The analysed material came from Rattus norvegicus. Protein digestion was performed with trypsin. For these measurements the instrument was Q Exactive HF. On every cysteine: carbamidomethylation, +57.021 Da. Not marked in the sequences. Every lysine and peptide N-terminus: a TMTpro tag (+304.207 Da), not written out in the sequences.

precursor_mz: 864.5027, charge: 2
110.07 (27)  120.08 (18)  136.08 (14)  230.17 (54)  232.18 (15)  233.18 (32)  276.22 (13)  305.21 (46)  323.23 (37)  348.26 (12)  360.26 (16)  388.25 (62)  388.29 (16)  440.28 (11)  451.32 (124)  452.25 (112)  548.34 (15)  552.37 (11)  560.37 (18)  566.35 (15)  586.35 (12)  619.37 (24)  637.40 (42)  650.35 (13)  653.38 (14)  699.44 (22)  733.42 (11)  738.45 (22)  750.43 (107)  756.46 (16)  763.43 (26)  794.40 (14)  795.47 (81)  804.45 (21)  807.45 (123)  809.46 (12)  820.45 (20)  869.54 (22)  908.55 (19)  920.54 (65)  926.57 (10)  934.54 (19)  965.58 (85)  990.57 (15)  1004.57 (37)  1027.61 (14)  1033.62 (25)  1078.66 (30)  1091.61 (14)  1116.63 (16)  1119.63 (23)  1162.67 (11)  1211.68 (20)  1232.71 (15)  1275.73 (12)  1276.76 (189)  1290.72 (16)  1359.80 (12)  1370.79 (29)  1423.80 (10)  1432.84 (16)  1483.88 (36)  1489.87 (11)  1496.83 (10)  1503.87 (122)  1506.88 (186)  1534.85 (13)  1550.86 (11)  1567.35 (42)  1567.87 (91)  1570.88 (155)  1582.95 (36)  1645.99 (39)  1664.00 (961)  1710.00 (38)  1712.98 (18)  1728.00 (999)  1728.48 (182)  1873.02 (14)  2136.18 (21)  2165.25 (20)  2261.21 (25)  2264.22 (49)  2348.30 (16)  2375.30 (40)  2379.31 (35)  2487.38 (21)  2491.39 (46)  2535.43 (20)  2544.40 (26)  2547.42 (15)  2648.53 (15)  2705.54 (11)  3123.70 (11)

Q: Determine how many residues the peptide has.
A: 10 residues in total.

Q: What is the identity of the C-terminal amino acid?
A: K (lysine).

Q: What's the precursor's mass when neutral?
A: Applying (m/z − 1.00728) × 2 yields 1726.991 Da.

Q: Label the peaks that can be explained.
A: 305.21 -> tag ion, 451.32 -> y(1), 452.25 -> b(1), 586.35 -> b(3)-CH4SO, 637.40 -> y(2), 650.35 -> b(3), 699.44 -> b(4)-CH4SO, 738.45 -> y(3), 756.46 -> b(5)-CH4SO, 763.43 -> b(4), 795.47 -> y(4), 820.45 -> b(5), 869.54 -> b(6)-CH4SO, 908.55 -> y(5), 926.57 -> b(7)-CH4SO, 965.58 -> y(6), 990.57 -> b(7), 1027.61 -> b(8)-CH4SO, 1078.66 -> y(7), 1091.61 -> b(8), 1162.67 -> y(8)-NH3, 1276.76 -> y(9), 1728.00 -> p

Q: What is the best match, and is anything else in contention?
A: M[Oxidation]PTLGLGTWK [very high]

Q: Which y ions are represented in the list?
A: y1, y2, y3, y4, y5, y6, y7 and y9.

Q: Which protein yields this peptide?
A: Aldo-keto reductase family 1 member B1 (Akr1b1, P07943), residues 13 to 22; number of other genes with the same peptide: 2.